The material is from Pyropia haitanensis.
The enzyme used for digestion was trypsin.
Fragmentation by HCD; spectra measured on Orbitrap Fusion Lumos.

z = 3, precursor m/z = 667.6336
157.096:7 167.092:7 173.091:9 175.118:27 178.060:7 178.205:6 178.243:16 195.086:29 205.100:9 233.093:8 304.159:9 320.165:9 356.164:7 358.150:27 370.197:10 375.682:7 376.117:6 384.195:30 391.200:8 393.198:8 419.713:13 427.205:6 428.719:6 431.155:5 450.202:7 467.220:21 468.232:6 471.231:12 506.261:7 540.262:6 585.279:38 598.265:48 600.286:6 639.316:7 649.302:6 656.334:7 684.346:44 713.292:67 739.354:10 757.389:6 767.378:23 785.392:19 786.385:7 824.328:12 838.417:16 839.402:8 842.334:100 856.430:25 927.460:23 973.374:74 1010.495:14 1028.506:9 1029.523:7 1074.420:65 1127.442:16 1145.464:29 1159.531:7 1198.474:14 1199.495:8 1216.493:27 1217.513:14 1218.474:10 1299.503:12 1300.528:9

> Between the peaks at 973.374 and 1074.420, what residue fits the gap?
The observed gap, 101.046, agrees with the residue mass of threonine (T), 101.048.

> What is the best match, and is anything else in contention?
1. GHYLNVTAATMEDMYER | 0.99

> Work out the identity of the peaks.
a_2	167.092
internal-TA	173.091
y_1	175.118
b_2	195.086
internal-TM-CO	205.100
internal-TM	233.093
y_2	304.159
b_3	358.150
internal-MED	376.117
b_7-H2O 2+	384.195
b_7 2+	393.198
b_8-H2O 2+	419.713
b_8 2+	428.719
y_3-NH3	450.202
y_3	467.220
b_4	471.231
b_5	585.279
y_4	598.265
b_6	684.346
y_5	713.292
b_7-H2O	767.378
b_7	785.392
y_6-H2O	824.328
b_8-H2O	838.417
b_8-NH3	839.402
y_6	842.334
b_8	856.430
b_9	927.460
y_7	973.374
b_10-H2O	1010.495
b_10	1028.506
y_8	1074.420
y_9-H2O	1127.442
y_9	1145.464
y_10-H2O	1198.474
y_10	1216.493
y_11-NH3	1300.528

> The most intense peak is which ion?
m/z 842.334 = y_6; the last 6 residues (EDMYER), charge 1+.

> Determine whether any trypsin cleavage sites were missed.
There are none.